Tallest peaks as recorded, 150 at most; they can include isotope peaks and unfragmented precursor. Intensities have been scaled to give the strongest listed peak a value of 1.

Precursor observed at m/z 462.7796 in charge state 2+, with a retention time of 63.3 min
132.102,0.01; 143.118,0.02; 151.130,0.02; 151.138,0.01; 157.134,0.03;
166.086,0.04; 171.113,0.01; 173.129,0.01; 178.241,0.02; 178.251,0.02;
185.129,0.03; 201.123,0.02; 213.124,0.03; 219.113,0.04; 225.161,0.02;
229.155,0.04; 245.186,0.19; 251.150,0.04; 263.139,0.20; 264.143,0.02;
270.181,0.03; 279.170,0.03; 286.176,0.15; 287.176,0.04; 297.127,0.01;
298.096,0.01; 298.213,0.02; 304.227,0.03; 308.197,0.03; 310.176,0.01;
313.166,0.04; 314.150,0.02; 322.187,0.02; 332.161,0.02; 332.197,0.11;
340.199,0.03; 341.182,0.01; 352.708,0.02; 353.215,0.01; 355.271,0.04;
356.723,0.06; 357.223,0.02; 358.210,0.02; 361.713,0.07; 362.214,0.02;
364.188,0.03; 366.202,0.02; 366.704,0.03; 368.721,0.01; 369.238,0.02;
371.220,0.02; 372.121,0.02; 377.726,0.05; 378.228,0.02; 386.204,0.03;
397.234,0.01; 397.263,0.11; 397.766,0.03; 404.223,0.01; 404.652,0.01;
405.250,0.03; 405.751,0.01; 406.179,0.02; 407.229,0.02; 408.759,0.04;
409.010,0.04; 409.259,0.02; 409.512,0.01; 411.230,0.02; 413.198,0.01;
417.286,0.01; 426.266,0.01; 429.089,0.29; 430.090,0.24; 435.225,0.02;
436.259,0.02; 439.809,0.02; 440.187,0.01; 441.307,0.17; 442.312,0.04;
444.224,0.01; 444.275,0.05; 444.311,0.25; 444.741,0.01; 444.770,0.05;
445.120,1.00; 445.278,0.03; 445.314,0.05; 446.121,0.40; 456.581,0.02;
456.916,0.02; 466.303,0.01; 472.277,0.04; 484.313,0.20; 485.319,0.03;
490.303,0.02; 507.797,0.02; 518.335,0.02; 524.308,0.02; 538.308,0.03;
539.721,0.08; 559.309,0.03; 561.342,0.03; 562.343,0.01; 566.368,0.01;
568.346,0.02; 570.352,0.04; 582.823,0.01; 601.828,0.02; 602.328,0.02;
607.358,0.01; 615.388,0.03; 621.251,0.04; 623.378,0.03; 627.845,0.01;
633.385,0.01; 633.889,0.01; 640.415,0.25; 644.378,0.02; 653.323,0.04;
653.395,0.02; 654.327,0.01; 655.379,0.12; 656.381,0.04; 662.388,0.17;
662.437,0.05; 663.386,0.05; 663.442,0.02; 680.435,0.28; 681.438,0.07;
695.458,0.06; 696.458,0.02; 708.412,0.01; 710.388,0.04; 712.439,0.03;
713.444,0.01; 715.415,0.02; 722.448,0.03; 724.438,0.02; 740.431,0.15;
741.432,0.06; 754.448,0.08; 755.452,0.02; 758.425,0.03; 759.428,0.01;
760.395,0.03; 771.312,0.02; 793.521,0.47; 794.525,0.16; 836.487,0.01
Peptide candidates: {"GLVSIHVSL": 0.80, "something unlisted": 0.20}
Neutral mass: 923.545 Da
Ions assigned: 132.102 y1, 568.346 y5, 655.379 y6, 754.448 y7, 377.726 y7++, 171.113 b2, 270.181 b3, 607.358 b6, 397.234 b8++, 201.123 y2-H2O, 368.721 y7-H2O++, 143.118 a2, 378.228 y7++ 13C, 656.381 y6 13C, 755.452 y7 13C
Probable second peptide in the scan: ALSSLIHAL/2 at m/z 462.78, with 185.129 b2, 340.199 y3, 472.277 b5, 566.368 y5, 653.395 y6, 740.431 y7

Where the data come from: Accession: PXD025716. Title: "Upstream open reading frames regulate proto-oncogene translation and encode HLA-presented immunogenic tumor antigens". Sample species: Homo sapiens. Experimental condition: material: CD34-enriched hematopoietic progenitor cells from mobilized blood; clinical group: benign (no hematological malignancy); extract: HLA class I peptides (W6/32 immunoaffinity); method: nano-LC-MS/MS, Orbitrap Fusion Lumos, CID, positive. No digest: the peptides were measured without adding a protease. Note that fragmentation was by CID.